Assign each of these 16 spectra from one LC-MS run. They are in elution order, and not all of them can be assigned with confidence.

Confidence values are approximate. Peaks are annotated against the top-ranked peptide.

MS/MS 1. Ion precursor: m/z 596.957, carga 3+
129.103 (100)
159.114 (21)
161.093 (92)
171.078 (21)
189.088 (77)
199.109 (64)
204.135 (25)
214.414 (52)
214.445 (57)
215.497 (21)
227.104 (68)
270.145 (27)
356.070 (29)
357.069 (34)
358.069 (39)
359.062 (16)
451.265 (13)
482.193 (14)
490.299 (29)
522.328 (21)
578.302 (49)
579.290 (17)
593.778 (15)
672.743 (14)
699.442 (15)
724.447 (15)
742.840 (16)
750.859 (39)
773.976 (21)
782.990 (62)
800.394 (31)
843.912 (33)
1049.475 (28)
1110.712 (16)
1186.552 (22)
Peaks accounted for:
204.135	y2
490.299	y5
1186.552	y11
593.778	y11^2
750.859	y14^2
800.394	y15^2
843.912	y16^2
189.088	b2
129.103	y1-H2O
171.078	b2-H2O
270.145	b3-H2O
161.093	a2
ID: TSVTNVHNSNDEGTKGK with an M+1 precursor
Match confidence: highly likely, 90%
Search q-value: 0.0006

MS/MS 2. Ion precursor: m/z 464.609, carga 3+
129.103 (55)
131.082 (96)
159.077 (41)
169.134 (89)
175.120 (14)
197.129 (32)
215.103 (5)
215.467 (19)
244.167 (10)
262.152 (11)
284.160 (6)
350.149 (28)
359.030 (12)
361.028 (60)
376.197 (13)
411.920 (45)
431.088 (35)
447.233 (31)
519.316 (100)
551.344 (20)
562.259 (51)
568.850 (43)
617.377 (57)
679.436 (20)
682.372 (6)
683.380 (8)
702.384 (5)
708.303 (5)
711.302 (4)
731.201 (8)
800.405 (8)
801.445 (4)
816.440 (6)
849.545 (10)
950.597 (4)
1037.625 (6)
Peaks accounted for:
175.120	y1
551.344	y4
679.436	y5
849.545	y7
950.597	y8
1037.625	y9
519.316	y9^2
568.850	y10^2
617.377	y11^2
411.920	y11^3
159.077	b2
131.082	a2
169.134	int. PV-CO
197.129	int. PV
284.160	int. PVS
ID: SAPVSTGIKK[Methyl]PHR
Match confidence: highly likely, 85%
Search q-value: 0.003

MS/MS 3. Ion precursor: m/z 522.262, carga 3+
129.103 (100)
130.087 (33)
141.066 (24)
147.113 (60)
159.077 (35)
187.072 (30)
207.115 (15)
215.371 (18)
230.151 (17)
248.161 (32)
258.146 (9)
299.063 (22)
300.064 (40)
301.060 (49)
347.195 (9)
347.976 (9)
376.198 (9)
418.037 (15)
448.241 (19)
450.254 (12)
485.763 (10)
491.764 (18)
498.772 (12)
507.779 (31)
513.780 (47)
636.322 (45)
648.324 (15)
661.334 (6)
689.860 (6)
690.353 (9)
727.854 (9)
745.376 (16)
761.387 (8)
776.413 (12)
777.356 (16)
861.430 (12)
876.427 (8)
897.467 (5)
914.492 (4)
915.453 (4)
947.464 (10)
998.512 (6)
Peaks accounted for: -
ID: none found

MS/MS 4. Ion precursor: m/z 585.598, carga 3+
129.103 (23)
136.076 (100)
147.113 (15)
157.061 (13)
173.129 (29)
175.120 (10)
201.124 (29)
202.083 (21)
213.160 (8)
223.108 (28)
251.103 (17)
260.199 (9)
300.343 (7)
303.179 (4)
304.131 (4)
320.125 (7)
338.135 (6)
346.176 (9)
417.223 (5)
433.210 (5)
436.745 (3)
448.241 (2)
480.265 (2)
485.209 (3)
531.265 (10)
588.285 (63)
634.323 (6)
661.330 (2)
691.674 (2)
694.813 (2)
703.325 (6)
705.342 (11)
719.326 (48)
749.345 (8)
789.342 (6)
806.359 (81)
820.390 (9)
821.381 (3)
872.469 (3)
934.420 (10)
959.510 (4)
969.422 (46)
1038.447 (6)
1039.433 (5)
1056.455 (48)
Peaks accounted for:
147.113	y1
260.199	y2
634.323	y5
749.345	y6
820.390	y7
703.325	y12^2
202.083	b2
129.103	y1-H2O
694.813	y12-NH3^2
ID: SNFNNDKNADENMIK with an M+1 precursor
Match confidence: highly likely, 90%
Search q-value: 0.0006

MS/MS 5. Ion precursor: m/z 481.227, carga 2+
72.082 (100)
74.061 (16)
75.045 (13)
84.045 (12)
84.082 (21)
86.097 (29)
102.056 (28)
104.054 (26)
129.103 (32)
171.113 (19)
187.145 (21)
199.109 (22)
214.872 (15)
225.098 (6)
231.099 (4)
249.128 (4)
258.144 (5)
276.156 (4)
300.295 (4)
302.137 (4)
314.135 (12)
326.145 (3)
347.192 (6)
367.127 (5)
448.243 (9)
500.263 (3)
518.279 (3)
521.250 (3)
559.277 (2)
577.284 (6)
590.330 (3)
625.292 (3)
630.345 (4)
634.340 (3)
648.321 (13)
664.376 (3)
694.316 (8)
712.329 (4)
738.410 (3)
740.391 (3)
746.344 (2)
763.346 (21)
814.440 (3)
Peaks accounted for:
249.128	y2
225.098	b2
326.145	b3
625.292	b6
712.329	b7
694.316	b7-H2O
72.082	imm. V
74.061	imm. T
84.045	imm. E-H2O
86.097	imm. L/I
102.056	imm. E
104.054	imm. M
ID: SHTIEGSMV with an M+1 precursor
Match confidence: about even, 60%

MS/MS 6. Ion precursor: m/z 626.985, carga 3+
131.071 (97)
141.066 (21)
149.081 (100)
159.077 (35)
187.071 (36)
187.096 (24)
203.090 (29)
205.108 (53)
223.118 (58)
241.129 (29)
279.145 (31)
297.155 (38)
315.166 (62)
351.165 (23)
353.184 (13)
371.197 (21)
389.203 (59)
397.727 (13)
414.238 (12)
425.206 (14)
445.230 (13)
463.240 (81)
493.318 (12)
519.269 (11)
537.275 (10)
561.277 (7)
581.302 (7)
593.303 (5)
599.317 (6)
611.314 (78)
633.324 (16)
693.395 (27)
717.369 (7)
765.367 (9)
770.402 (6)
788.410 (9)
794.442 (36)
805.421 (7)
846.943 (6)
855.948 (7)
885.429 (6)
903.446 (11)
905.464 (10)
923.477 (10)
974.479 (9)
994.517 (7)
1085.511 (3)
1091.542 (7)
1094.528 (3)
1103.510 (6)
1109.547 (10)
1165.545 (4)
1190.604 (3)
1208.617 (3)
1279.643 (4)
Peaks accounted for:
493.318	y4
693.395	y6
794.442	y7
397.727	y7^2
923.477	y8
994.517	y9
1109.547	y10
1208.617	y11
1279.643	y12
805.421	y15^2
846.943	y16^2
187.071	b2
770.402	b8
885.429	b9
1085.511	b11
905.464	y8-H2O
1091.542	y10-H2O
1190.604	y11-H2O
159.077	a2
ID: GET[Dehydrated]TTKAVDAETAEKAFK
Match confidence: about even, 60%
Lower-ranked matches: GETTT[Dehydrated]KAVDAETAEKAFK (less likely, 10%); GETT[Dehydrated]TKAVDAETAEKAFK (less likely, 10%)

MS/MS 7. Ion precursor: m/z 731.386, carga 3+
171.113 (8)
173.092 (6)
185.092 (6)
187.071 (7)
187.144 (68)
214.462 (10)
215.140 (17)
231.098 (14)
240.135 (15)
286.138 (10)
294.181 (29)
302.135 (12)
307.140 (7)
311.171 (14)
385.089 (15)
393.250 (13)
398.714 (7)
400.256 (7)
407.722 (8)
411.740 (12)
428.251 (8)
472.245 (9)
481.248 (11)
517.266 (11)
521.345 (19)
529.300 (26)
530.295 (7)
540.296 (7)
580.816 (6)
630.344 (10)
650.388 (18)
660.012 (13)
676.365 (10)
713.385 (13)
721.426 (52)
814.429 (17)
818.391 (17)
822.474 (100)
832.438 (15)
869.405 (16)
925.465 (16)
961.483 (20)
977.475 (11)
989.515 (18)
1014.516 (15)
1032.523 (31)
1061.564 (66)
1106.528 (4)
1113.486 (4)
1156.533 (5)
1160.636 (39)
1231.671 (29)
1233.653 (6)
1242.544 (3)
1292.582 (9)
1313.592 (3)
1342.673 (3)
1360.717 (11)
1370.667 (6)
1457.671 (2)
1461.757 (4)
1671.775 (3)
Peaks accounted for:
294.181	y2
393.250	y3
521.345	y4
650.388	y5
721.426	y6
822.474	y7
411.740	y7^2
1061.564	y10
1160.636	y11
580.816	y11^2
1231.671	y12
1360.717	y13
1461.757	y14
925.465	y18^2
989.515	y19^2
660.012	y19^3
215.140	b2
400.256	b4
529.300	b5
630.344	b6
832.438	b8
961.483	b9
481.248	b9^2
1032.523	b10
713.385	b7-H2O
814.429	b8-H2O
407.722	b8-H2O^2
472.245	b9-H2O^2
1014.516	b10-H2O
187.144	a2
171.113	int. AV
173.092	int. AT
187.071	int. GE
231.098	int. ET
302.135	int. TEA
428.251	int. LKGE
ID: TLKGETTTEAVD[Dehydrated]AATAEKVFK
Match confidence: highly likely, 85%
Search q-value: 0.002

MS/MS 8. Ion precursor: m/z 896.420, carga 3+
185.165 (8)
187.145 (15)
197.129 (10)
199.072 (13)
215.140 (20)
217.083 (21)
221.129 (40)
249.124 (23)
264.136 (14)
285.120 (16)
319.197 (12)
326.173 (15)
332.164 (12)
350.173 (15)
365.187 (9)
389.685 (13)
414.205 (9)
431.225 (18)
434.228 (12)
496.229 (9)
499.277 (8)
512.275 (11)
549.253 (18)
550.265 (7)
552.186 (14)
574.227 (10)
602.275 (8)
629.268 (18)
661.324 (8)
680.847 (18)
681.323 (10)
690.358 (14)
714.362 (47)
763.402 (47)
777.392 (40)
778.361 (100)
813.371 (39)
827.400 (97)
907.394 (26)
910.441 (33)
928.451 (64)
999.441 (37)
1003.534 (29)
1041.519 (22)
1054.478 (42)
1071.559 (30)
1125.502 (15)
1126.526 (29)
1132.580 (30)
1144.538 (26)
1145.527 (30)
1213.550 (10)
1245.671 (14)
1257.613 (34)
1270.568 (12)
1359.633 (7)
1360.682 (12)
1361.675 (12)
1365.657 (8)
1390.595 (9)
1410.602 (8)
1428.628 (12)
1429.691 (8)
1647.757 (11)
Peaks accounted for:
365.187	y3
496.229	y4
778.361	y7
389.685	y7^2
907.394	y8
1054.478	y9
1125.502	y10
629.268	b5
928.451	b8
1144.538	b10
1257.613	b11
714.362	y7-CH4SO
1410.602	y13-NH3
910.441	b8-H2O
1126.526	b10-H2O
ID: AYHEQLSVSEITNSAFEPANMM[Oxidation]AK with an M+3 precursor
Match confidence: more likely than not, 80%
Lower-ranked matches: AYHEQLSVSEITNSAFEPANM[Oxidation]MAK with an M+3 precursor (less likely, 5%)

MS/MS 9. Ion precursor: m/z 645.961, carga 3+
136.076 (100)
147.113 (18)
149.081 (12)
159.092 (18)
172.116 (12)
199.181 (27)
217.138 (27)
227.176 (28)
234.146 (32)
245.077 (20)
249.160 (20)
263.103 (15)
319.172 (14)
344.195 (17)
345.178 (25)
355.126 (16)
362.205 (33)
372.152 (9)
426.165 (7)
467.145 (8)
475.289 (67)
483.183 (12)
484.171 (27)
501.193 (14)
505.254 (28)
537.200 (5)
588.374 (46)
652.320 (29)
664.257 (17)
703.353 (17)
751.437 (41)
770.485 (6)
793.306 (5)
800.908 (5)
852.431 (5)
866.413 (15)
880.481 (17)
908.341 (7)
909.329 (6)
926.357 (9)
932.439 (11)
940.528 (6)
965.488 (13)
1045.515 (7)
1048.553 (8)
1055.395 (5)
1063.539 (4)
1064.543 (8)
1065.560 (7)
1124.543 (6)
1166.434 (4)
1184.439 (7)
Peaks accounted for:
147.113	y1
234.146	y2
362.205	y3
475.289	y4
588.374	y5
751.437	y6
880.481	y7
1124.543	y9
372.152	b3
501.193	b4
664.257	b5
926.357	b7
1055.395	b8
1184.439	b9
344.195	y3-H2O
345.178	y3-NH3
355.126	b3-NH3
483.183	b4-H2O
484.171	b4-NH3
908.341	b7-H2O
909.329	b7-NH3
1166.434	b9-H2O
199.181	int. II-CO
227.176	int. II
245.077	int. DE
263.103	int. FD
426.165	int. YFD
136.076	imm. Y
ID: QNEEYFDEEYIIQSK with an M+1 precursor
Match confidence: almost certain, 99%
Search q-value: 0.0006

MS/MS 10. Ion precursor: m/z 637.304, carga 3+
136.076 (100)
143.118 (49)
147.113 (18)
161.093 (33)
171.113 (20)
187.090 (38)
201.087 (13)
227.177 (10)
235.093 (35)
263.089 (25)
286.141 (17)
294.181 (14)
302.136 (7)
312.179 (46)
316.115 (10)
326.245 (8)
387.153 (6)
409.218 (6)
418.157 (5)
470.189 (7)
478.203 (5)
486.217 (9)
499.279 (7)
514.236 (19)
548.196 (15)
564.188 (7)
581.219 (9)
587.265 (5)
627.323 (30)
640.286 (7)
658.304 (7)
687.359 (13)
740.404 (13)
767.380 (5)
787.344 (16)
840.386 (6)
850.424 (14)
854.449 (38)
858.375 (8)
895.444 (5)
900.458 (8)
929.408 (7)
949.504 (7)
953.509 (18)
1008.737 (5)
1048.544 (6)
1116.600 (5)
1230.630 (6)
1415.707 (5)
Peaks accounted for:
312.179	y2
514.236	y4
627.323	y5
740.404	y6
854.449	y7
953.509	y8
1116.600	y9
1230.630	y10
767.380	y13^2
263.089	b2
235.093	a2
227.177	int. IL
418.157	int. TSDN
136.076	imm. Y
ID: MMITSDNYVNILSDHR with an M+1 precursor
Match confidence: almost certain, 99%
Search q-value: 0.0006

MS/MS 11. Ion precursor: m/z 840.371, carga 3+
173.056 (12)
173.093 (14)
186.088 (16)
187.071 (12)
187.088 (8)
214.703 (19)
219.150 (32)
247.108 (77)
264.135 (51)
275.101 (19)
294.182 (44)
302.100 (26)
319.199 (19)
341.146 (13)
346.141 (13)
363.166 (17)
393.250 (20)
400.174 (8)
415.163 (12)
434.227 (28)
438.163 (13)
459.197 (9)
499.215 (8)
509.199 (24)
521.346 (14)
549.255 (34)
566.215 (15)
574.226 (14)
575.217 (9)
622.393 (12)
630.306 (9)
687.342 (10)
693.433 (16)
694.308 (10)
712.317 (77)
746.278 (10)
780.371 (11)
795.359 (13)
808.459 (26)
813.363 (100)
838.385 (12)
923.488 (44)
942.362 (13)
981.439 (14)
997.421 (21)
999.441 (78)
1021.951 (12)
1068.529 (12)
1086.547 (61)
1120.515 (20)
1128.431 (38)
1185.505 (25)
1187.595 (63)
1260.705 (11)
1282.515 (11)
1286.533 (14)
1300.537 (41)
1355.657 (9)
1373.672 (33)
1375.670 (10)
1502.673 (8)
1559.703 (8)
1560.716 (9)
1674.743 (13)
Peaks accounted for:
319.199	y3
434.227	y4
549.255	y5
712.317	y6
813.363	y7
999.441	y8
1185.505	y10
1300.537	y11
1120.515	b10
694.308	y6-H2O
795.359	y7-H2O
981.439	y8-H2O
1282.515	y11-H2O
1502.673	b14-H2O
219.150	a2
302.100	int. DGE
346.141	int. Q[Ammonia-loss]YA
ID: VFKQ[Ammonia-loss]YANDNGVDGEWTYDDATK
Match confidence: less likely, 15%
Lower-ranked matches: VFKQYAN[Ammonia-loss]DNGVDGEWTYDDATK (less likely, 10%); VFKQYANDN[Ammonia-loss]GVDGEWTYDDATK (less likely, 10%)

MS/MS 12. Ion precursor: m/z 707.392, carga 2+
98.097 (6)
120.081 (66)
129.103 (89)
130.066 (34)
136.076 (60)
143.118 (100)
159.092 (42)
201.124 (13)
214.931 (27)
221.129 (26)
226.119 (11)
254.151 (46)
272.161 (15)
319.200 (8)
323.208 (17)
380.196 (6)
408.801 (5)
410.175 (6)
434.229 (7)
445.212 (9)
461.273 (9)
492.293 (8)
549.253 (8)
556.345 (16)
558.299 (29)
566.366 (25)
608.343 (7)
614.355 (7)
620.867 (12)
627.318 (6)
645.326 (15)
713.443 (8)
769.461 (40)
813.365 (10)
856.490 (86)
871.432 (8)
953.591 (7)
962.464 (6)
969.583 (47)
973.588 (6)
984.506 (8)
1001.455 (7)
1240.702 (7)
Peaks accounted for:
769.461	y7
856.490	y8
969.583	y9
445.212	b3
558.299	b4
645.326	b5
871.432	b7
984.506	b8
627.318	b5-H2O
ID: MEK[Propionyl]ISPEILAAR
Match confidence: less likely, 30%

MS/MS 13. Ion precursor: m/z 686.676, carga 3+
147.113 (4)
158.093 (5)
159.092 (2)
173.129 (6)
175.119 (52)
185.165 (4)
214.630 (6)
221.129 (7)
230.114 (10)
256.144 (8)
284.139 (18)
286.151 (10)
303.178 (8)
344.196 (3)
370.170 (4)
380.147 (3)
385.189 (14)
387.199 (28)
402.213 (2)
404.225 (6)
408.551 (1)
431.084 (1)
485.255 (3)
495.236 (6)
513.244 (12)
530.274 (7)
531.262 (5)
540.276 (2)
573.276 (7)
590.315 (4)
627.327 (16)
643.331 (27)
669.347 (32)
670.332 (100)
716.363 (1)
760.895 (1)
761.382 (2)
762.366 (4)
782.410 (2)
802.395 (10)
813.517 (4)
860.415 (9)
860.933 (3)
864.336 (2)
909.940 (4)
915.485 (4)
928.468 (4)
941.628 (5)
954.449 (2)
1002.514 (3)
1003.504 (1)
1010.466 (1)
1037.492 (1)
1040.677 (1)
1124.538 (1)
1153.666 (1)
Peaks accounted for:
147.113	y1
802.395	y6
915.485	y7
1002.514	y8
540.276	b4
782.410	b6
954.449	b8
1037.492	b9-H2O
1124.538	b10-H2O
ID: KYTFEIGDTSLYSEYIK with an M+1 precursor
Match confidence: highly likely, 90%
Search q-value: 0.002

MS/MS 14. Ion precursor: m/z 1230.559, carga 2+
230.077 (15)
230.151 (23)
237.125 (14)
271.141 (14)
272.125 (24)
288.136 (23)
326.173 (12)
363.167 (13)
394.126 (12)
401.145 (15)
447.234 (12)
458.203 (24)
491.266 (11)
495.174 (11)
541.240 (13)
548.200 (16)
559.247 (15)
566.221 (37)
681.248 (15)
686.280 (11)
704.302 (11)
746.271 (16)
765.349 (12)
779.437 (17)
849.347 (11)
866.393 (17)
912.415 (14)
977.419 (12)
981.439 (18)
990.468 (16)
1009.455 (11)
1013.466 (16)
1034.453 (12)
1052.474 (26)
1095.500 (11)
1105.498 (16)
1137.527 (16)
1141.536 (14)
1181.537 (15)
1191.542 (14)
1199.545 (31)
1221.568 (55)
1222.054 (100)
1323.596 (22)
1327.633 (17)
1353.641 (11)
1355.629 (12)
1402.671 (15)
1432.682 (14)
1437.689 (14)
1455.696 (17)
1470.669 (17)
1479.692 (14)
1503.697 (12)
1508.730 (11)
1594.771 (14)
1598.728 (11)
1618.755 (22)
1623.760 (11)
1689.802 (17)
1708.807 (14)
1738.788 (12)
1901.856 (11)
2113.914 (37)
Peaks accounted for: -
ID: no confident match

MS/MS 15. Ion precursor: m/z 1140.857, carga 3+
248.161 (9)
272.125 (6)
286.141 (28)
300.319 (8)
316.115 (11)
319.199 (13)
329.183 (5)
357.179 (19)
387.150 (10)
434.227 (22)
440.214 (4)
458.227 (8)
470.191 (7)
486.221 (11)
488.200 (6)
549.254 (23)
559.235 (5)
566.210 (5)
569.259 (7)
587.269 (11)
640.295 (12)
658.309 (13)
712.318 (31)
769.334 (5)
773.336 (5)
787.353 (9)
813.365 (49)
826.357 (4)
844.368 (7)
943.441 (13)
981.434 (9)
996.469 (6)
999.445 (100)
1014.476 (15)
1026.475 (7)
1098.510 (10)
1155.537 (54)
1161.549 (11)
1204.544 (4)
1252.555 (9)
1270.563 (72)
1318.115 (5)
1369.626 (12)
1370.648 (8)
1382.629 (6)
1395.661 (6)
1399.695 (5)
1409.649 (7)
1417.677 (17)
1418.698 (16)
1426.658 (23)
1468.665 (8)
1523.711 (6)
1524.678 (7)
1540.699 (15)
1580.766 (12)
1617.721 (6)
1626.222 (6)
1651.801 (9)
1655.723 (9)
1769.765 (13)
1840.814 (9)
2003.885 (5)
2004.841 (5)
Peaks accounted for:
248.161	y2
319.199	y3
434.227	y4
549.254	y5
712.318	y6
813.365	y7
999.445	y8
1098.510	y9
1155.537	y10
1270.563	y11
1369.626	y12
1426.658	y13
1540.699	y14
1655.723	y15
1769.765	y16
1840.814	y17
2003.885	y18
286.141	b3
357.179	b4
486.221	b5
587.269	b6
658.309	b7
787.353	b8
943.441	b9
1014.476	b10
1161.549	b11
1580.766	b14
1651.801	b15
1026.475	b19^2
981.434	y8-H2O
1252.555	y11-H2O
569.259	b6-H2O
640.295	b7-H2O
769.334	b8-H2O
996.469	b10-H2O
1399.695	b13-H2O
329.183	a4
458.227	a5
272.125	int. GVD
316.115	int. DAE
ID: AVDAETAEK[Formyl]AFKQYANDNGVDGVWTYDDATK
Match confidence: highly likely, 90%
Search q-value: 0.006

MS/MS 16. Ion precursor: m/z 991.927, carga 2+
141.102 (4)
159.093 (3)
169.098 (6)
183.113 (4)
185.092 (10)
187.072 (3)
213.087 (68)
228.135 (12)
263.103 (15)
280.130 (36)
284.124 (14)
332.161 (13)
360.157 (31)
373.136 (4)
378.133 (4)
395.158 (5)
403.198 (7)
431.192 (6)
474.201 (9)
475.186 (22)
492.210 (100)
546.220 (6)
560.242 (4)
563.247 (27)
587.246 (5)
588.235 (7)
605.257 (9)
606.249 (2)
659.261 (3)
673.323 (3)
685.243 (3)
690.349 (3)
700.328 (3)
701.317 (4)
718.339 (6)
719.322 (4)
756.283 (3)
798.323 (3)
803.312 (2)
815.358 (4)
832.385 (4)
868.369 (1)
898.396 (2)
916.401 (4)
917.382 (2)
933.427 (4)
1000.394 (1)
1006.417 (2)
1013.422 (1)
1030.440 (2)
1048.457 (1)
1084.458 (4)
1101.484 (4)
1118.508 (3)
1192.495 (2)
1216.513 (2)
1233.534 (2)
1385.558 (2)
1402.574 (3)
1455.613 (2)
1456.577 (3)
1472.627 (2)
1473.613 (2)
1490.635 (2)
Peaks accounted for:
280.130	y2
395.158	y3
492.210	y4
563.247	y5
228.135	b2
605.257	b5
718.339	b6
832.385	b7
933.427	b8
1118.508	b10
1233.534	b11
1490.635	b14
263.103	y2-NH3
378.133	y3-NH3
474.201	y4-H2O
475.186	y4-NH3
546.220	y5-NH3
587.246	b5-H2O
588.235	b5-NH3
700.328	b6-H2O
701.317	b6-NH3
815.358	b7-NH3
916.401	b8-NH3
1030.440	b9-NH3
1101.484	b10-NH3
1216.513	b11-NH3
1402.574	b13-NH3
1472.627	b14-H2O
1473.613	b14-NH3
690.349	a6
141.102	int. AP-CO
169.098	int. AP
185.092	int. PD-CO
187.072	int. AD
213.087	int. PD
284.124	int. APD
360.157	int. PDF
373.136	int. ADGE
431.192	int. APDF
ID: LNFDDLNTNADGEAPDFN with an M+1 precursor
Match confidence: almost certain, 99%
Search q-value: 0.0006

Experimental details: The sample was prepared from Plasmodium falciparum 3D7. Conditions of this sample: strain: 3D7. Cleavage enzyme: trypsin. MS instrument: Q Exactive HF-X | fragmentation: HCD.